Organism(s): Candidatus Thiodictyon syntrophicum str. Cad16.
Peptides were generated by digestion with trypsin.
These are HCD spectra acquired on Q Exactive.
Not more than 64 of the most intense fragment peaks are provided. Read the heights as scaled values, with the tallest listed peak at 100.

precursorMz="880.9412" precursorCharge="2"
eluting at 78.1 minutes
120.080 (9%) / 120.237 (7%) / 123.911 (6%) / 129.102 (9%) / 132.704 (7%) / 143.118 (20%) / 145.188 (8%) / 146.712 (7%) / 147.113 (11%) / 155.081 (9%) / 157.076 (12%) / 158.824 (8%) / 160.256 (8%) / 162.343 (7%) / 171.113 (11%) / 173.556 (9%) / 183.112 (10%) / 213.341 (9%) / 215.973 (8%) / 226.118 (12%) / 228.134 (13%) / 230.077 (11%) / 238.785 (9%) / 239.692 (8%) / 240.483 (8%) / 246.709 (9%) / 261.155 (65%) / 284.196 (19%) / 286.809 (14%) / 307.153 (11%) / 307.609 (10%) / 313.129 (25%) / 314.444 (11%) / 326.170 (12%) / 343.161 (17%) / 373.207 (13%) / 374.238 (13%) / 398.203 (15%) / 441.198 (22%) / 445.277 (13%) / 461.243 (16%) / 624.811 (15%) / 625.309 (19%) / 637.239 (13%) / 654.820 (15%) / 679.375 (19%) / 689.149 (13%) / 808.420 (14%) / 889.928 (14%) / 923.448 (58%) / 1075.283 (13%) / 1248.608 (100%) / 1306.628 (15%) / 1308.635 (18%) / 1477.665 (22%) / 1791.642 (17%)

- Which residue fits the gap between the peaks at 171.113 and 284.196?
  With a residue mass of 113.084, leucine or isoleucine (L/I) matches the gap of 113.083.

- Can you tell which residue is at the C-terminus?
  Lysine, symbol K.

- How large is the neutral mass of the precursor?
  1759.868 Da, from (m/z − 1.00728) × 2.

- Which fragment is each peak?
  147.113,y1+
261.155,y2+
374.238,y3+
445.277,y4+
679.375,y6+
808.420,y7+
923.448,y8+
1248.608,y11+
624.811,y11++
1477.665,y13+
171.113,b2+
284.196,b3+
129.102,y1-H2O+
143.118,a2+
228.134,internal IN
230.077,internal ND
326.170,internal PDL
343.161,internal IND
441.198,internal DPDL
120.080,imm F
625.309,y11++ 13C

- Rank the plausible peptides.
  - GLINDPDLDESFAINK: confident

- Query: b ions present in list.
  b2 and b3.

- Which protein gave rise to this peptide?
  Phospho-2-dehydro-3-deoxyheptonate aldolase (THSYN_05935, A0A2K8U4S1), residues 106 to 121.